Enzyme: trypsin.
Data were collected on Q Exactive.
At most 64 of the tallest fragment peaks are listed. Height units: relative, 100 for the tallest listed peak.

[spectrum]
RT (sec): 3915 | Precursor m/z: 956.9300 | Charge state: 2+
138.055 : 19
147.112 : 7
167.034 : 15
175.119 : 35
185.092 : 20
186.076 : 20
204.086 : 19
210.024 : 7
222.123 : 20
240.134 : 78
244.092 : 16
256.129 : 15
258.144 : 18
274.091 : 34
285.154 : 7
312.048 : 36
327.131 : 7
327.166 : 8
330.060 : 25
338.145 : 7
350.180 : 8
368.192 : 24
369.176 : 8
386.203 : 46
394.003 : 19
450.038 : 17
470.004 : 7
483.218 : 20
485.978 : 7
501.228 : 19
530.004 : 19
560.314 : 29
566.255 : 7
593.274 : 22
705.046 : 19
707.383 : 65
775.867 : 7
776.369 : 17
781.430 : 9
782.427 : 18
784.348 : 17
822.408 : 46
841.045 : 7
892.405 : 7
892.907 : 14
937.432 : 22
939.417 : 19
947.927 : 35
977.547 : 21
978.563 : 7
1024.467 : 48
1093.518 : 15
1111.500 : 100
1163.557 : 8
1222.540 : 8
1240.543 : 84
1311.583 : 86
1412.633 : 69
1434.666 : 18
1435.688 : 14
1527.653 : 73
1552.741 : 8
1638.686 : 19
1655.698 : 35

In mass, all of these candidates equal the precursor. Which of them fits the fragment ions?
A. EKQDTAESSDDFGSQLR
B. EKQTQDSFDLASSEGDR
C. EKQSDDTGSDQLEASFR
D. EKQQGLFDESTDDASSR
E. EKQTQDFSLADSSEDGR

Best fit: A

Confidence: 99%
Ions assigned:
y1: 175.119
b2-H2O: 240.134
QD internal: 244.092
b2: 258.144
b3-H2O: 368.192
b3-NH3: 369.176
b3: 386.203
b4-H2O: 483.218
b4: 501.228
y5: 560.314
y6: 707.383
b7-H2O: 784.348
y7: 822.408
y16++: 892.405
y16++ isotope: 892.907
y8: 937.432
parent-H2O++: 947.927
y9: 1024.467
y10: 1111.500
y11-H2O: 1222.540
y11: 1240.543
y12: 1311.583
y13: 1412.633
y14: 1527.653
y15-NH3: 1638.686
y15: 1655.698